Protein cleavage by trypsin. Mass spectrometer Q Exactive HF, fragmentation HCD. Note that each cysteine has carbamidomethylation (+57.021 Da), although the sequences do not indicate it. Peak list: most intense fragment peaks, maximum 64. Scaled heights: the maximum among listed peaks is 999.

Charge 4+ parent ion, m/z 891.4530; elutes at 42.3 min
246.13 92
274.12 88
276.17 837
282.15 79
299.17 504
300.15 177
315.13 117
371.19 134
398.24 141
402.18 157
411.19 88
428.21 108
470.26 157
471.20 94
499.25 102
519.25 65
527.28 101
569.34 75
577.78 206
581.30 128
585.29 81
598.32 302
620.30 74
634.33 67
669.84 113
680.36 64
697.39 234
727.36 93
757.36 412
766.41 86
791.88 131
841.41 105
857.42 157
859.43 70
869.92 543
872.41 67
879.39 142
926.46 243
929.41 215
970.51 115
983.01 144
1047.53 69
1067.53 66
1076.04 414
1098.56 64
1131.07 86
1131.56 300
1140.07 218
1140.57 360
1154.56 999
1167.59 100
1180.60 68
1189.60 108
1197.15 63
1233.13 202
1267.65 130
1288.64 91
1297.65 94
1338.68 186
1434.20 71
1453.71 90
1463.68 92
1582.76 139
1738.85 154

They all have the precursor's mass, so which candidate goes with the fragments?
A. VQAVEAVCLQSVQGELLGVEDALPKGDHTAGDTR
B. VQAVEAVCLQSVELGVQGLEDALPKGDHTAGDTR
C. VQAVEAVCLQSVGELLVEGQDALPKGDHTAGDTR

A, that is, VQAVEAVCLQSVQGELLGVEDALPKGDHTAGDTR.

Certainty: secure
Identified fragments: 246.13 (internal-CL-28), 274.12 (internal-CL), 276.17 (y2), 282.15 (b3-17), 299.17 (b3), 315.13 (internal-QGE), 371.19 (internal-AVEA), 398.24 (b4), 402.18 (internal-CLQ), 428.21 (internal-QAVE), 519.25 (y5), 527.28 (b5), 577.78 (y11(2+)), 581.30 (b6-17), 598.32 (b6), 620.30 (y6), 634.33 (y12(2+)), 669.84 (y13(2+)), 680.36 (b7-17), 697.39 (b7), 727.36 (y14(2+)), 757.36 (y7), 791.88 (y15(2+)), 841.41 (y16(2+)), 857.42 (b8), 869.92 (y17(2+)), 926.46 (y18(2+)), 929.41 (y9), 970.51 (b9), 983.01 (y19(2+)), 1047.53 (y20(2+)), 1067.53 (y21-17(2+)), 1076.04 (y21(2+)), 1098.56 (b10), 1131.07 (y22-18(2+)), 1131.56 (y22-17(2+)), 1140.07 (y22(2+)), 1140.57 (y22(2+) iso1), 1154.56 (y11), 1167.59 (b11-18), 1180.60 (y23-18(2+)), 1189.60 (y23(2+)), 1233.13 (y24(2+)), 1267.65 (y12), 1288.64 (y25-17(2+)), 1338.68 (y13), 1453.71 (y14), 1582.76 (y15), 1738.85 (y17)